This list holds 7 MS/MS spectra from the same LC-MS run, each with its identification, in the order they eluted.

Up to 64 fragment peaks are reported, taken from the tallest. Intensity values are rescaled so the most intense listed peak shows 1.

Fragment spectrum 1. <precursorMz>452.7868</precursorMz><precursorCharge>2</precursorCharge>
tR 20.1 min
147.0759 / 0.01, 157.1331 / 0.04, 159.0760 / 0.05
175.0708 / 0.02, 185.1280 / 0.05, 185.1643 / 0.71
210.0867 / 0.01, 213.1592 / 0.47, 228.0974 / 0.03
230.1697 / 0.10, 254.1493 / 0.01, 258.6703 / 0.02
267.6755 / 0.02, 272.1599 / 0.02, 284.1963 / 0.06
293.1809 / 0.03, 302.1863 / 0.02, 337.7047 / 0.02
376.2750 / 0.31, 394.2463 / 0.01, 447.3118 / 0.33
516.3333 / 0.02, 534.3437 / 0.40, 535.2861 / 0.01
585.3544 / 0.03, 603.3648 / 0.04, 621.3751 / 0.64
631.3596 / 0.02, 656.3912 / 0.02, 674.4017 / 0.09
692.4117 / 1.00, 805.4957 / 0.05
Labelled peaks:
376.2750 → y1 +K[TMT6plex]
447.3118 → y2 +A
534.3437 → y3 +S
621.3751 → y4 +S
692.4117 → y5 +A
805.4957 → y6 +L
213.1592 → b2 +VL
284.1963 → b3 +A
516.3333 → y3-H2O
603.3648 → y4-H2O
302.1863 → y4-H2O(2+)
674.4017 → y5-H2O
337.7047 → y5-H2O(2+)
394.2463 → y6-H2O(2+)
185.1643 → a2
147.0759 → int(SS-CO)
157.1331 → int(LA-CO)
159.0760 → int(AS)
175.0708 → int(SS)
185.1280 → int(LA)
254.1493 → int(LAS-H2O)
272.1599 → int(LAS)
230.1697 → cleaved tag
Candidate: VLASSAK[TMT6plex] (prob. 0.99)
PTMs: a TMT 6/10/11-plex tag on K7 | Molecular formula: C37[13C]4H74N9[15N]O12 | Error: -0.2 ppm | Cleavages seen: 6 of 6 | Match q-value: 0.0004 | Order not fixed by the main ion series: none

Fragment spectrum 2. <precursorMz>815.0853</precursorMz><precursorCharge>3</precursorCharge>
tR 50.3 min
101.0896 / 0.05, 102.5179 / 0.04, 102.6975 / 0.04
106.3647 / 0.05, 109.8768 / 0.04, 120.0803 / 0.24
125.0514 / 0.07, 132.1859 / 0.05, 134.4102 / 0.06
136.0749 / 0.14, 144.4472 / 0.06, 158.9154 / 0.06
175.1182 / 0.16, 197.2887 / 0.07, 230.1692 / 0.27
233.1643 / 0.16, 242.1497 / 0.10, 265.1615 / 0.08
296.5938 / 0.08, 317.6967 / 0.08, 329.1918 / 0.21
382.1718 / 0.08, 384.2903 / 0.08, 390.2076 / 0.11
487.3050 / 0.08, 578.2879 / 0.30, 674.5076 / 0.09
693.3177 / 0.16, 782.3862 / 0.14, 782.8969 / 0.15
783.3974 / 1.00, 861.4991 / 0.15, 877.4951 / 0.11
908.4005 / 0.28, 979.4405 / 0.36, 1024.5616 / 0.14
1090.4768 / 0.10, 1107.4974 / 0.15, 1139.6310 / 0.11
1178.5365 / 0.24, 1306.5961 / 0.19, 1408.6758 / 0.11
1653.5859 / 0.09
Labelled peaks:
175.1182 → y1 +R
578.2879 → y5
693.3177 → y6 +D
908.4005 → y8 +SQ
979.4405 → y9 +A
1107.4974 → y10 +Q
1178.5365 → y11 +A
1306.5961 → y12 +Q
861.4991 → b5
1024.5616 → b6 +Y
1090.4768 → y10-NH3
233.1643 → a2
242.1497 → int(LQ)
487.3050 → int(EK[TMT6plex])
120.0803 → imm. F
136.0749 → imm. Y
230.1692 → cleaved tag
Candidate: FLEK[TMT6plex]NYLQAQASQDSTSQR (prob. 0.99)
PTMs: a TMT 6/10/11-plex tag on K4 | Molecular formula: C102[13C]4H168N29[15N]O36 | Error: -0.1 ppm | Cleavages seen: 10 of 18 | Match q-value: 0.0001 | Order not fixed by the main ion series: F1-N5, S12-Q13, S15-Q18

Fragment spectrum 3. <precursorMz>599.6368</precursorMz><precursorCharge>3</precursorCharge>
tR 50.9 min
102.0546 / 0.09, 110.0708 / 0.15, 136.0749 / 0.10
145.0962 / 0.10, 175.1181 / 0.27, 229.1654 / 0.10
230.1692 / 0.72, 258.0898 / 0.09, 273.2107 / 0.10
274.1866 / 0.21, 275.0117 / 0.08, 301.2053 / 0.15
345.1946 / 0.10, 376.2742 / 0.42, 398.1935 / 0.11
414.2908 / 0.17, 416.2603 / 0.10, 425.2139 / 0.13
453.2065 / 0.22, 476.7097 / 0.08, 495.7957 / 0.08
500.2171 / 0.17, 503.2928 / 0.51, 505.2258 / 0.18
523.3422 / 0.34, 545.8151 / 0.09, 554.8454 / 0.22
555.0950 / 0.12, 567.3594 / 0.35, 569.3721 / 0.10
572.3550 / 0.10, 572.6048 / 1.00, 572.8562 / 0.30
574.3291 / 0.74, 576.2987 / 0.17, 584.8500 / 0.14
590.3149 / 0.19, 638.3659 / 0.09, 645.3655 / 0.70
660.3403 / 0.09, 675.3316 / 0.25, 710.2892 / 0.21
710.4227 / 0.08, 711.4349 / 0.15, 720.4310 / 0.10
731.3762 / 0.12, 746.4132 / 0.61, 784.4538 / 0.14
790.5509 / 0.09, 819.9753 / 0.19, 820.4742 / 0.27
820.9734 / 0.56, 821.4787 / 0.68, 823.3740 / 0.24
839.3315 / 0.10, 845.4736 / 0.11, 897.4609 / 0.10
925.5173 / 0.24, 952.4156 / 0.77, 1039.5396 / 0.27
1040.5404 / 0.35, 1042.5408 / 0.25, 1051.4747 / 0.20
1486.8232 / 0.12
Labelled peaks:
175.1181 → y1 +R
416.2603 → y3 +LQ
503.2928 → y4 +S
574.3291 → y5 +A
645.3655 → y6 +A
746.4132 → y7 +T
845.4736 → y8 +V
453.2065 → b4
710.2892 → b6 +PC[Carbamidomethyl]
823.3740 → b7 +L
952.4156 → b8 +E
476.7097 → b8(2+)
1051.4747 → b9 +V
425.2139 → a4
500.2171 → int(PC[Carbamidomethyl]LE)
102.0546 → imm. E
110.0708 → imm. H
Candidate: LDSHPC[Carbamidomethyl]LEVTAASLQR (prob. 0.99)
PTMs: carbamidomethylation on C6 | Molecular formula: C75H125N23O26S | Error: -0.1 ppm | Cleavages seen: 10 of 15 | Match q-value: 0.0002 | Order not fixed by the main ion series: L1-H4, P5-C6, L14-Q15

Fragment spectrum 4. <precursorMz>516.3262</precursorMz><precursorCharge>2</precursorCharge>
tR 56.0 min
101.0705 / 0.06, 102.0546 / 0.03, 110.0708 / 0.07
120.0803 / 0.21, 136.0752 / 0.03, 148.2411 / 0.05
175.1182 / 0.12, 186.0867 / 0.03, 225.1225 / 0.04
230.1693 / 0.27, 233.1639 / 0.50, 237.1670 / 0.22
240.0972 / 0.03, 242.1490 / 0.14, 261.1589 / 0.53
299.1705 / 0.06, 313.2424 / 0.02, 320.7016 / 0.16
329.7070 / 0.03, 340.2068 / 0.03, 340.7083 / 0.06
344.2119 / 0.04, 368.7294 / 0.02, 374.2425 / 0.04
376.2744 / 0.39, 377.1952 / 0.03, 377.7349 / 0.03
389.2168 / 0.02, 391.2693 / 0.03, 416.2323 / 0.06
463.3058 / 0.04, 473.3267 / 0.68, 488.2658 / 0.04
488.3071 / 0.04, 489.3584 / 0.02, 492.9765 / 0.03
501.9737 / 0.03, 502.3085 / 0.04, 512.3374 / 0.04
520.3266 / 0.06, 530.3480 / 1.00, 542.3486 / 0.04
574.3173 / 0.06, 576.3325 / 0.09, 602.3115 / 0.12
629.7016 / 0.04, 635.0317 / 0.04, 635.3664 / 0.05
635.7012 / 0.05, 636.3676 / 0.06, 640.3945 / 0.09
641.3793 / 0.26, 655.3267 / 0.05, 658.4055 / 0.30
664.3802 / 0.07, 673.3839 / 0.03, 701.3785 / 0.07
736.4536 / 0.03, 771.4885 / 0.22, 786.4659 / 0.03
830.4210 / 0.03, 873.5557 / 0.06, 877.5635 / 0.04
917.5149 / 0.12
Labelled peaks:
376.2744 → y1 +K[TMT6plex]
473.3267 → y2 +P
530.3480 → y3 +G
658.4055 → y4 +Q
329.7070 → y4(2+)
771.4885 → y5 +L
261.1589 → b2 +LF
374.2425 → b3 +L
512.3374 → y3-H2O
640.3945 → y4-H2O
641.3793 → y4-NH3
377.7349 → y5-NH3(2+)
233.1639 → a2
186.0867 → int(QG)
242.1490 → int(LQ)
299.1705 → int(LQG)
389.2168 → int(FLQ)
101.0705 → imm. Q
120.0803 → imm. F
230.1693 → cleaved tag
Candidate: LFLQGPK[TMT6plex] (prob. 0.98)
PTMs: a TMT 6/10/11-plex tag on K7 | Molecular formula: C47[13C]4H83N10[15N]O11 | Error: +0.0 ppm | Cleavages seen: 5 of 6 | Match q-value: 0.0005 | Order not fixed by the main ion series: L1-F2

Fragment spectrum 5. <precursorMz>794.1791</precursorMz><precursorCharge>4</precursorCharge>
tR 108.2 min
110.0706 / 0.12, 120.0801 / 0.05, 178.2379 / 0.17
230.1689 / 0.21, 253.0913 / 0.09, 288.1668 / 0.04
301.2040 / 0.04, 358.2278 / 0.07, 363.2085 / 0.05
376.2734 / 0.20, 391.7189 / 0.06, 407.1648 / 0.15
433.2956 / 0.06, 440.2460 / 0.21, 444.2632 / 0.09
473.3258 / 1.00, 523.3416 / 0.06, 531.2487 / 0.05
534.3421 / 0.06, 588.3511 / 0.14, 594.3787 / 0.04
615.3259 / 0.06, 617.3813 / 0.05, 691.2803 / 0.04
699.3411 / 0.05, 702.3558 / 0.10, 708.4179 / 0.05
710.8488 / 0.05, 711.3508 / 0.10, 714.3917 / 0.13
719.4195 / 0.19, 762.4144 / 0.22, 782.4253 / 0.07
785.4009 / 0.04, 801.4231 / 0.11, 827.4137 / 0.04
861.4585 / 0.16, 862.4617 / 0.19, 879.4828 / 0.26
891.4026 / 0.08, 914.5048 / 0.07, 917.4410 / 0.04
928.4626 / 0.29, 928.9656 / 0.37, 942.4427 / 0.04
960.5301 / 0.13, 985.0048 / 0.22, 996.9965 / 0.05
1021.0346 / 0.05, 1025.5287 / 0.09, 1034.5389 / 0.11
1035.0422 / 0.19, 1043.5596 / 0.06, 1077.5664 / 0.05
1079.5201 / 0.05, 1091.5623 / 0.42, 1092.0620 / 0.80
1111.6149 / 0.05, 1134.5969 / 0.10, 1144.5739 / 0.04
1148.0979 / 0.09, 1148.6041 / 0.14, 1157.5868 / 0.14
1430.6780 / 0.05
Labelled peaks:
376.2734 → y1 +K[TMT6plex]
473.3258 → y2 +P
588.3511 → y3 +D
363.2085 → y4(2+) +H
782.4253 → y5 +G
391.7189 → y5(2+)
879.4828 → y6 +P
440.2460 → y6(2+)
358.2278 → b1 +[TMT6plex]-Q
615.3259 → b4 +GAE
702.3558 → b5 +S
801.4231 → b6 +V
914.5048 → b7 +L
1157.5868 → b9 +QN[Deamidated]
928.4626 → b15(2+)
985.0048 → b16(2+) +L
1034.5389 → b17(2+) +V
1091.5623 → b18(2+) +N
1148.0979 → b19(2+) +I
862.4617 → y6-NH3
1025.5287 → b8-NH3
253.0913 → int(HD)
407.1648 → int(PGHD)
110.0706 → imm. H
230.1689 → cleaved tag
928.9656 → b15(2+) iso1
1035.0422 → b17(2+) iso1
1092.0620 → b18(2+) iso1
1148.6041 → b19(2+) iso1
Candidate: [TMT6plex]-QGAESVLQN[Deamidated]GLRQEDLVNIPGHDPK[TMT6plex] (prob. 0.90) or [TMT6plex]-QGAESVLQ[Deamidated]NGLRQEDLVNIPGHDPK[TMT6plex] (prob. 0.05)
Same sequence; the site is what is uncertain.
PTMs: a TMT 6/10/11-plex tag on the N-terminus, deamidation on N9 and a TMT 6/10/11-plex tag on K25 | Molecular formula: C131[13C]8H227N37[15N]2O45 | Error: -0.3 ppm | Cleavages seen: 16 of 24 | Order not fixed by the main ion series: G2-E4, Q8-N9, G10-D15

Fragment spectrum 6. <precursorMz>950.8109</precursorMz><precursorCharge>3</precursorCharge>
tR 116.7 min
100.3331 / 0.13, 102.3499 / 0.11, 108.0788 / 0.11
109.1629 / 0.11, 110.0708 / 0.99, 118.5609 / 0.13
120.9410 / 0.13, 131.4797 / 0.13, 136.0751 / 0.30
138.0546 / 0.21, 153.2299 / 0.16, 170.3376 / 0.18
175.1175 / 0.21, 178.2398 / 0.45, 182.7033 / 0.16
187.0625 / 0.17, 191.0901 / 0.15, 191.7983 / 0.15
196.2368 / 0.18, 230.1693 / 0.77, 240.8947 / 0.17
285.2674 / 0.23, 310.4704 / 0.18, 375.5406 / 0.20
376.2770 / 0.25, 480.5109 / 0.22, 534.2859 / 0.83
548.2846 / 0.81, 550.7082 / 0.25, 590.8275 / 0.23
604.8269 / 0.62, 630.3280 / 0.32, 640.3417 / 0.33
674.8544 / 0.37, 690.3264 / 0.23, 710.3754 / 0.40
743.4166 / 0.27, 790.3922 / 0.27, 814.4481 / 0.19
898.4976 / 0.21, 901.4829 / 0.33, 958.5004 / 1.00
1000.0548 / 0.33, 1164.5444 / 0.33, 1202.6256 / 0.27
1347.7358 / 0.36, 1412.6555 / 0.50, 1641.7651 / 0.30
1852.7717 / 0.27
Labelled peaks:
175.1175 → y1 +R
1164.5444 → y11
1412.6555 → y13 +FT
1641.7651 → y16 +ASA
630.3280 → b4
743.4166 → b5 +L
814.4481 → b6 +A
901.4829 → b7 +S
958.5004 → b8 +G
548.2846 → b9(2+) +H
604.8269 → b10(2+) +L
640.3417 → b11(2+) +A
674.8544 → b12-H2O(2+)
710.3754 → b13-H2O(2+)
110.0708 → imm. H
230.1693 → cleaved tag
Candidate: [TMT6plex]-AAEELASGHLASAFTASQEAVTSSER picked at isotope +1 (prob. 0.90)
PTMs: a TMT 6/10/11-plex tag on the N-terminus | Molecular formula: C117[13C]4H194N33[15N]O45 | Cleavages seen: 11 of 25 | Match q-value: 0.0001 | Order not fixed by the main ion series: A1-E4, S12-A13, F14-T15, A16-E25

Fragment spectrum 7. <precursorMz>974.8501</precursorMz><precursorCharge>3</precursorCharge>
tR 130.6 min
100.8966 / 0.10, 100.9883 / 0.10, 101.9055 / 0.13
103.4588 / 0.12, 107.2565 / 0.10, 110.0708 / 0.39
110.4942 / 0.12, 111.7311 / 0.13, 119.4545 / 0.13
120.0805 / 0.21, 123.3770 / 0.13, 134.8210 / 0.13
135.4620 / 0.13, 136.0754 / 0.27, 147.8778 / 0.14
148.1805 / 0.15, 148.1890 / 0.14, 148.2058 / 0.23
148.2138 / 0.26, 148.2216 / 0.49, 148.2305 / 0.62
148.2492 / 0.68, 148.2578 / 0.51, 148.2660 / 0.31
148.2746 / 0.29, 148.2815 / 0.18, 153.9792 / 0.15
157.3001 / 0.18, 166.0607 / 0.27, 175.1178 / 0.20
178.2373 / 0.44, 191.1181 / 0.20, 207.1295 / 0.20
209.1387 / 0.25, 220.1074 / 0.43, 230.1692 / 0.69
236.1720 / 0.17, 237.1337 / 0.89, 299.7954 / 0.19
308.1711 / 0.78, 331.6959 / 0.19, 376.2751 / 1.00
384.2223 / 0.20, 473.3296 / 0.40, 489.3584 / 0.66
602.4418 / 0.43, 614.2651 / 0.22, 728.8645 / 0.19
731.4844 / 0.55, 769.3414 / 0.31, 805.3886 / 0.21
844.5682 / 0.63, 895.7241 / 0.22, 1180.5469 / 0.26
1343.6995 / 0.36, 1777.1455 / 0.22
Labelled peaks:
376.2751 → y1 +K[TMT6plex]
489.3584 → y2 +I
602.4418 → y3 +L
731.4844 → y4 +E
844.5682 → y5 +L
1343.6995 → y21(2+)
237.1337 → b2 +VH
308.1711 → b3 +A
1180.5469 → b10
769.3414 → b13(2+) +PEM
209.1387 → a2
110.0708 → imm. H
230.1692 → cleaved tag
Candidate: VHAVQC[Carbamidomethyl]DVRDPEMVQNTVLELIK[TMT6plex] (prob. 0.90)
PTMs: carbamidomethylation on C6 and a TMT 6/10/11-plex tag on K23 | Molecular formula: C123[13C]4H213N34[15N]O39S2 | Error: -0.7 ppm | Cleavages seen: 9 of 22 | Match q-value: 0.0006 | Order not fixed by the main ion series: V1-H2, V4-D10, P11-M13, V14-V18

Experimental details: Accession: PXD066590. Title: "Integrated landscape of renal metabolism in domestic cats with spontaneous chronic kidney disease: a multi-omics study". The sample was sourced from Felis catus. The sample: material: kidney cortex. Digestion was done with trypsin. The mass spectrometer was Orbitrap Fusion Lumos.